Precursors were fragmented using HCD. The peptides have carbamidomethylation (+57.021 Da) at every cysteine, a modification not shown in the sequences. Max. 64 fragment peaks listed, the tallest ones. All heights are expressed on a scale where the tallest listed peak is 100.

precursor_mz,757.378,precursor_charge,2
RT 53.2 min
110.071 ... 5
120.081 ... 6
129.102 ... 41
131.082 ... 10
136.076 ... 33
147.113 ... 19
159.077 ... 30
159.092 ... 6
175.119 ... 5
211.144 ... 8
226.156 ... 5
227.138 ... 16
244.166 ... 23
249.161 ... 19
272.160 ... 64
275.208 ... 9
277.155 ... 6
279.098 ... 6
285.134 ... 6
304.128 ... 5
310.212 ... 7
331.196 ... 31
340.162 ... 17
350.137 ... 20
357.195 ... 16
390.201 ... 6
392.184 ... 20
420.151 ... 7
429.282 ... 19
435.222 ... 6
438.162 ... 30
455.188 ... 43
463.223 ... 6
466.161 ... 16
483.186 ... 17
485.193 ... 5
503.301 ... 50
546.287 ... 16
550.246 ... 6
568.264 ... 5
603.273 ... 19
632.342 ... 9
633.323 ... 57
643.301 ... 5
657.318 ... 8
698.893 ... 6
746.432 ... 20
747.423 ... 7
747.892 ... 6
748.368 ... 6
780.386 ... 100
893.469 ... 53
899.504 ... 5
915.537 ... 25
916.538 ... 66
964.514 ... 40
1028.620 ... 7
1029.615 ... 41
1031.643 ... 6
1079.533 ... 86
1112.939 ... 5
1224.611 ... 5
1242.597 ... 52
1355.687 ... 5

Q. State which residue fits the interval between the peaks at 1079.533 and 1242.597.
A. The observed gap, 163.064, agrees with the residue mass of tyrosine (Y), 163.063.

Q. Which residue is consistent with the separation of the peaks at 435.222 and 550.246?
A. The separation is 115.024, consistent with aspartate (D) at residue mass 115.027.

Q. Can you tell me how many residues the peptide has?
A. 14 residues long.

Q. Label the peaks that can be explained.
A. 147.113 (y1); 244.166 (y2); 331.196 (y3); 546.287 (y5); 633.323 (y6); 780.386 (y7); 893.469 (y8); 964.514 (y9); 1079.533 (y10); 1242.597 (y11); 1355.687 (y12); 159.077 (b2); 272.160 (b3); 435.222 (b4); 550.246 (b5); 129.102 (y1-H2O); 226.156 (y2-H2O); 227.138 (y2-NH3); 603.273 (b6-H2O); 131.082 (a2); 748.368 (p-H2O^2); 249.161 (internal LY-CO); 277.155 (internal LY); 279.098 (internal YD); 392.184 (internal LYD); 120.081 (F immonium); 136.076 (Y immonium)

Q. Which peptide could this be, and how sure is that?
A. SALYDALFSSQSPK (very strong, 99%)

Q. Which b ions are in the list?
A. b2, b3, b4 and b5.